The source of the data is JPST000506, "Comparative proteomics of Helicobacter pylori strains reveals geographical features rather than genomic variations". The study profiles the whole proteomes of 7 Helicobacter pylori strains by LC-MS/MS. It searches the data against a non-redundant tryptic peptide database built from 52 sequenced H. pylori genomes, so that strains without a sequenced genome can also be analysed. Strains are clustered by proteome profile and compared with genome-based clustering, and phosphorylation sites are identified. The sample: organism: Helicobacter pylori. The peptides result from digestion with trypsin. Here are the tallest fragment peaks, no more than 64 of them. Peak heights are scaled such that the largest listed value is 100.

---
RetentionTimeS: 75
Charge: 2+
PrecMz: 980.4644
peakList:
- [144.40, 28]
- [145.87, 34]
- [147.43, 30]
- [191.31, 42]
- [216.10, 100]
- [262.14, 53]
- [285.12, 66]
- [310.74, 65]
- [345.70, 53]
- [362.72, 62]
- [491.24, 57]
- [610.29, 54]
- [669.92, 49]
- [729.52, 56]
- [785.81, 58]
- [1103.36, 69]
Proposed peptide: SQSPINIEHYYHTQDK
ID confidence: toss-up
Next best: -
Precursor neutral mass: 1958.914 Da
Explained peaks: 216.10 b2, 262.14 y2, 285.12 b3-H2O, 491.24 y4, 610.29 b6-NH3